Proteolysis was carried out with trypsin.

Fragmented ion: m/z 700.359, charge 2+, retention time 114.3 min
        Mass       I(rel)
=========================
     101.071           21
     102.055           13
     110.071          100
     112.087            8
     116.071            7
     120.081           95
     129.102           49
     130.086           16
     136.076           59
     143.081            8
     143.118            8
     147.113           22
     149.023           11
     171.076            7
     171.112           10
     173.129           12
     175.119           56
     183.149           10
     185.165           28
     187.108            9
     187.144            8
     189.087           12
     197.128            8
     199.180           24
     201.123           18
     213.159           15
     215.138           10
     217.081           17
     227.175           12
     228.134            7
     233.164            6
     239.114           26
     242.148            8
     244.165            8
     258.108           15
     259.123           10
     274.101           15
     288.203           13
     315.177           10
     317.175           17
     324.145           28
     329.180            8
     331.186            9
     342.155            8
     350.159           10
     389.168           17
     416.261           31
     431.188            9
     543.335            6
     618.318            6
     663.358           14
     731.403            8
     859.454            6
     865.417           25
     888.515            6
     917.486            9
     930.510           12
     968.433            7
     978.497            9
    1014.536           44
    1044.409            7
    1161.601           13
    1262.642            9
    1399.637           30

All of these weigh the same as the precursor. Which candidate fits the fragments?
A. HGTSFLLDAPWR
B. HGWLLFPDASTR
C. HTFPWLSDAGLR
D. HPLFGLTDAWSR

C
b and y ions matched to peaks: 2 for A, 2 for B, 10 for C and 2 for D.

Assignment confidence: 99%
Identified fragments: 110.071 [imm. H], 112.087 [imm. R-NH3], 120.081 [imm. F], 175.119 [y1], 239.114 [b2], 242.148 [int. AGL], 274.101 [int. SDA], 288.203 [y2], 416.261 [y4], 618.318 [y6], 731.403 [y7], 917.486 [y8], 1014.536 [y9], 1161.601 [y10], 1262.642 [y11]